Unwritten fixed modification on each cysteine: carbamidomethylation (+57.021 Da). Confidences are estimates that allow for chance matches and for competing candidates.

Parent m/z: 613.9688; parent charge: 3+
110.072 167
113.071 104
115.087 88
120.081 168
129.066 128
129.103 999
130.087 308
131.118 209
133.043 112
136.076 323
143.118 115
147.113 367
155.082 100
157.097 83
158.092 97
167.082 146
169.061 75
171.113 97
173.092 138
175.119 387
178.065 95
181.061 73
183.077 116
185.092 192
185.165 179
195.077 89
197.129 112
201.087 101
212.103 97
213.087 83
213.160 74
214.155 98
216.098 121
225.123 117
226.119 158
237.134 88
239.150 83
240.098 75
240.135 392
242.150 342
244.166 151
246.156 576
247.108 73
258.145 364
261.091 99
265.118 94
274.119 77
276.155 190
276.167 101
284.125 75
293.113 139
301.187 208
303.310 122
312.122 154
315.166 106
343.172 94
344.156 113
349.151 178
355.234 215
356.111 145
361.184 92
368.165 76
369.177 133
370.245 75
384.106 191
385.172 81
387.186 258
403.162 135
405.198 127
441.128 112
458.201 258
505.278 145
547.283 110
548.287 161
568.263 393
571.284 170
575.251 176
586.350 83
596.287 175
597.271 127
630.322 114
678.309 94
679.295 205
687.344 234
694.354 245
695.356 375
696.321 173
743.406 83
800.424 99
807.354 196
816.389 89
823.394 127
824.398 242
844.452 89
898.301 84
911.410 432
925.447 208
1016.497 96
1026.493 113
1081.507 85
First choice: LQKEMEGLSQQYEEK
Confidence: 99%
Modifications: none | Chemical formula: C78H126N20O29S | Mass error: +6.8 ppm | Share of listed intensity explained: 34% | Observed mass: 1838.885 Da
Assignments: 129.10 = y1-H2O | 130.09 = y1-NH3 | 136.08 = Imm-Y | 147.11 = y1 | 214.16 = a2 | 225.12 = b2-NH3 | 242.15 = b2 | 258.15 = y2-H2O | 276.16 = y2 | 344.16 = internal SQQ | 370.25 = b3 | 387.19 = y3-H2O | 405.20 = y3 | 568.26 = y4 | 597.27 = y10-NH3++ | 630.32 = b5 | 678.31 = y5-H2O | 679.30 = y5-NH3 | 696.32 = y5 | 807.35 = y6-NH3 | 816.39 = b7 | 911.41 = y7 | 1081.51 = y9
Looks chimeric with: EATTEFSVDAR/2 at m/z 613.29, with 175.12 = y1 | 201.09 = b2 | 246.16 = y2 | 361.18 = y3 | 547.28 = y5 | 694.35 = y6 | 823.39 = y7

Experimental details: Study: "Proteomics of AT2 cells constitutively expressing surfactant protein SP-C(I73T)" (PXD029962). The sample was obtained from Mus musculus. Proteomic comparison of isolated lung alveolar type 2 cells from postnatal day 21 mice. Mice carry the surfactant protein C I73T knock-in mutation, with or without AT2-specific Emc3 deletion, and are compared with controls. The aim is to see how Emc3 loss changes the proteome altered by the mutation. Conditions of this sample: strain: C57BL/6J; material: isolated lung alveolar type 2 cells; genotype: Sftpc I73T knock-in with Emc3 deletion in AT2 cells (I73T/CreERT;Emc3 flox/flox). Digestion enzyme: trypsin. MS instrument: Q Exactive HF | fragmentation: HCD.